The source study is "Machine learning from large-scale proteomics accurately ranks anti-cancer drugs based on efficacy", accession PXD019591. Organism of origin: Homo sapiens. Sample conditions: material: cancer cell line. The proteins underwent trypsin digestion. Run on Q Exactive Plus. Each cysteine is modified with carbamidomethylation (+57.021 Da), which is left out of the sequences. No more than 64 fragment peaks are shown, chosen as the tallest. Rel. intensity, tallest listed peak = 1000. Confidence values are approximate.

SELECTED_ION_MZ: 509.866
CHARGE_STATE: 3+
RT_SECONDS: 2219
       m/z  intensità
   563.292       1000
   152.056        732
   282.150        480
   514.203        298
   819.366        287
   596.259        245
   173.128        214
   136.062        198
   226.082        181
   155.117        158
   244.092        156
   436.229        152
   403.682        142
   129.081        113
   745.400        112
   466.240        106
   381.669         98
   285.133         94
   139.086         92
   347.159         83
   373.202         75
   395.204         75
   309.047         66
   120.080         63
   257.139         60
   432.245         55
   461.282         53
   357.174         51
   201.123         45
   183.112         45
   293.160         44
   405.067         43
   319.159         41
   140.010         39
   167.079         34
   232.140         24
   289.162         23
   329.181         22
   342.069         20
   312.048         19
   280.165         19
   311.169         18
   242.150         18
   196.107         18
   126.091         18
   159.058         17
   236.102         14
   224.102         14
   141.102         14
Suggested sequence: HFNDPGS[Phospho]PCFNR
Est. probability: 0.99
Chemical formula: C62H87N20O22PS
Monoisotopic mass: 1526.5762 Da
Protein match: E3 ubiquitin-protein ligase RNF14 (RNF14, Q9UBS8)
Protein's organism: Homo sapiens
Observed mass: 1526.576 Da
Residues the ladder does not order: H1-F2, N3-D4, P5-S7, N11-R12
Fragment annotation:
120.080 → Imm-F
257.139 → a2
285.133 → b2
289.162 → y2
347.159 → y5^2+
381.669 → y6-H3PO4^2+
436.229 → y3
514.203 → b4
596.259 → y4